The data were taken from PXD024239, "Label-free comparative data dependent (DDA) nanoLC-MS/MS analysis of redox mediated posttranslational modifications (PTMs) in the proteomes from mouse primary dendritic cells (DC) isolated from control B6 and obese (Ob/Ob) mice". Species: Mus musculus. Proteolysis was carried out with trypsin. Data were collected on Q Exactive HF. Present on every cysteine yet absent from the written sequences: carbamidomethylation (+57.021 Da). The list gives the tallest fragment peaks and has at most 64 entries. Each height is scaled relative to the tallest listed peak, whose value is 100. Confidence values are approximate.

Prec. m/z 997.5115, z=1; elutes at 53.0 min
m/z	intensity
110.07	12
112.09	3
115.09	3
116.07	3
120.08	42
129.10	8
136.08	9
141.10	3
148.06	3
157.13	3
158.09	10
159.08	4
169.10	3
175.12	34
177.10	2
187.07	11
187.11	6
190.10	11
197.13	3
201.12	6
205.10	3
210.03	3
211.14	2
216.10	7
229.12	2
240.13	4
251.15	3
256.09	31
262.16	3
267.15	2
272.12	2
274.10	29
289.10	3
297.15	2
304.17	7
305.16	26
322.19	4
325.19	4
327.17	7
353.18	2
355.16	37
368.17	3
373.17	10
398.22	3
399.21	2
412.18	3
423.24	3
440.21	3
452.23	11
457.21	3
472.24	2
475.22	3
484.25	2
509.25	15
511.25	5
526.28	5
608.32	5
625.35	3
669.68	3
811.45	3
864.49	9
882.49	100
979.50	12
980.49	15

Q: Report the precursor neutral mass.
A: Taking the proton mass 1.00728 off the m/z and then multiplying by 1 gives 996.504 Da.

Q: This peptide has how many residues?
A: Residues: 9.

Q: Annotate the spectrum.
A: 882.49 -> y8, 120.08 -> Imm-F, 355.16 -> b4-H2O, 175.12 -> y1, 274.10 -> b3, 509.25 -> y4-NH3, 980.49 -> parent-NH3, 979.50 -> parent-H2O, 187.07 -> b2, 373.17 -> b4, 304.17 -> internal-VGF, 187.11 -> internal-SV, 608.32 -> y5-NH3, 511.25 -> b6-H2O, 526.28 -> y4, 322.19 -> y2, 159.08 -> a2, 625.35 -> y5, 169.10 -> internal-SV-H2O, 112.09 -> Imm-R-NH3, 205.10 -> internal-GF, 472.24 -> b5, 177.10 -> internal-GF-CO

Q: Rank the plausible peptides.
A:
1. DASVVGFFR, 0.99

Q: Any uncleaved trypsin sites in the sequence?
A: It has none.

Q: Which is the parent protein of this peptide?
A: Protein disulfide-isomerase A3 (Pdia3, P27773), residues 153 to 161.

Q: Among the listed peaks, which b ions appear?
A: b2, b3, b4 and b5.